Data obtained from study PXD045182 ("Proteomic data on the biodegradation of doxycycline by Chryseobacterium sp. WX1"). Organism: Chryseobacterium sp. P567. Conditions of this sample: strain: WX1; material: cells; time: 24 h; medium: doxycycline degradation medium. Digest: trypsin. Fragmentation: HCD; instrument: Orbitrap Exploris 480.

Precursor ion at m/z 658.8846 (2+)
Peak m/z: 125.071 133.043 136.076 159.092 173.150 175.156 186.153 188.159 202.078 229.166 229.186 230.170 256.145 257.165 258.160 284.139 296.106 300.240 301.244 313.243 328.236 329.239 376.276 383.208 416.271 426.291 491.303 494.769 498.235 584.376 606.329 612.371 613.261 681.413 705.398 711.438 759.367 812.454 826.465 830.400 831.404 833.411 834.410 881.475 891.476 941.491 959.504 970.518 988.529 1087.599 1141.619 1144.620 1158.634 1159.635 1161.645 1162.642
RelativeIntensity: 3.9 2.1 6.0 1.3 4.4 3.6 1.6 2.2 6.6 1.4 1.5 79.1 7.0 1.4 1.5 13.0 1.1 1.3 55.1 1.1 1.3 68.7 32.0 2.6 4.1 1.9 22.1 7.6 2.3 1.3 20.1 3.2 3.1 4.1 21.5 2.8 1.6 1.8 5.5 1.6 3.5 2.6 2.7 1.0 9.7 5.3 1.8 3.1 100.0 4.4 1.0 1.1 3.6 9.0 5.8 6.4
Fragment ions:
376.276  y1
491.303  y2
606.329  y3
705.398  y4
891.476  y5
988.529  y6
494.769  y6++
329.239  b1
426.291  b2
612.371  b3
711.438  b4
826.465  b5
941.491  b6
970.518  y6-H2O
301.244  a1
584.376  a3
256.145  int. PW-CO
284.139  int. PW
383.208  int. PWV
498.235  int. PWVD
613.261  int. PWVDD
159.092  imm(W)
230.170  whole tag
Candidates:
1. [+229.1629]-VPWVDDK[+229.1629]: 99%
Formula: C56[13C]8H99N11[15N]2O16; Backbone bonds with an ion: 6 of 6; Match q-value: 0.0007; Measured neutral mass: 1315.755 Da; Residues the ladder does not order: none